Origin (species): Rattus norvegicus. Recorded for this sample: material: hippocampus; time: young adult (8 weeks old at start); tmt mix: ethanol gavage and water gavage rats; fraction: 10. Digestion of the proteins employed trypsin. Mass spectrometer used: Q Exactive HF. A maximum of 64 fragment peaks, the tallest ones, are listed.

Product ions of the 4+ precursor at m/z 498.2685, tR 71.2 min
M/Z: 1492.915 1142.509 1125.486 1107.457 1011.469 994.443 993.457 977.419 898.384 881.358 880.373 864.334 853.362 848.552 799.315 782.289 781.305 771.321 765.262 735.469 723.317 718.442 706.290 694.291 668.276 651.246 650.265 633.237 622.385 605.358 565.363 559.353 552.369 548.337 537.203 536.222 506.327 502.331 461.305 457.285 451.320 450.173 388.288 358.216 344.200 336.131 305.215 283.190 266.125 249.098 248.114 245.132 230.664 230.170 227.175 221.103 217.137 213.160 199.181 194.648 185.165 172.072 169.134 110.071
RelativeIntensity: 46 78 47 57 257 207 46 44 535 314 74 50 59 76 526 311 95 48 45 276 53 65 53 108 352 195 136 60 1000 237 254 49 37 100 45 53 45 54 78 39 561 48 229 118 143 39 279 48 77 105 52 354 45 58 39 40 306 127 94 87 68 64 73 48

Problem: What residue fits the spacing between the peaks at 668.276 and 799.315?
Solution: The distance between the peaks is 131.039, which fits the residue mass of methionine (M), 131.040.

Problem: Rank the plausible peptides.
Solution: QHSNSNMVIMLIGNK[TMTpro]
Est. probability: 99%
Lower-ranked matches: none close

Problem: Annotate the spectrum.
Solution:
110.07,immonium H
172.07,int GN
185.17,int VI-CO
199.18,int LI-CO
213.16,int VI
217.14,int IM-CO
227.18,int LI
245.13,int IM
248.11,b2-H2O
249.10,b2-NH3
266.13,b2
305.22,intact tag
336.13,b3-NH3
344.20,int MVI
358.22,int IML
450.17,b4-NH3
451.32,y1
457.29,int VIML
536.22,b5-H2O
537.20,b5-NH3
548.34,y2-NH3
565.36,y2
605.36,y3-NH3
622.39,y3
650.27,b6-H2O
651.25,b6-NH3
668.28,b6
718.44,y4-NH3
735.47,y4
771.32,a7
781.31,b7-H2O
782.29,b7-NH3
799.32,b7
848.55,y5
880.37,b8-H2O
881.36,b8-NH3
898.38,b8
993.46,b9-H2O
994.44,b9-NH3
1011.47,b9
1125.49,b10-NH3
1142.51,b10

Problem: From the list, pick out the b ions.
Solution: b2, b6, b7, b8, b9 and b10.

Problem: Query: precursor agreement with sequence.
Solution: -0.6 ppm, based on a calculated m/z of 498.2688.